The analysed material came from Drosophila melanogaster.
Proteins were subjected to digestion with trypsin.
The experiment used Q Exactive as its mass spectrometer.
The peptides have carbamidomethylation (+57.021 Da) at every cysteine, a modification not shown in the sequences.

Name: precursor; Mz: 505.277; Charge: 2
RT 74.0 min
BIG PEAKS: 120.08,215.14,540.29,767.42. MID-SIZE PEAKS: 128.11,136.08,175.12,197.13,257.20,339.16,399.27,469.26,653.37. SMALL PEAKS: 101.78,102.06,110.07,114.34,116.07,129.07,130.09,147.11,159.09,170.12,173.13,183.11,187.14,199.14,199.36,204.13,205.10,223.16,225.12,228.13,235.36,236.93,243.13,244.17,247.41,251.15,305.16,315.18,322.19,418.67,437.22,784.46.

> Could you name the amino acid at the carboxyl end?
R = arginine.

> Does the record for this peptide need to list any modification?
No.

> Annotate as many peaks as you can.
102.06 a1, 120.08 imm. F, 175.12 y1, 215.14 a2, 225.12 b2-H2O, 228.13 internal IN, 243.13 b2, 305.16 y2-NH3, 322.19 y2, 339.16 b3-H2O, 469.26 y3, 540.29 y4, 653.37 y5, 767.42 y6

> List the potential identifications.
EINIAFFR
How sure: confident, 99%

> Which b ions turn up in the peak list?
b2.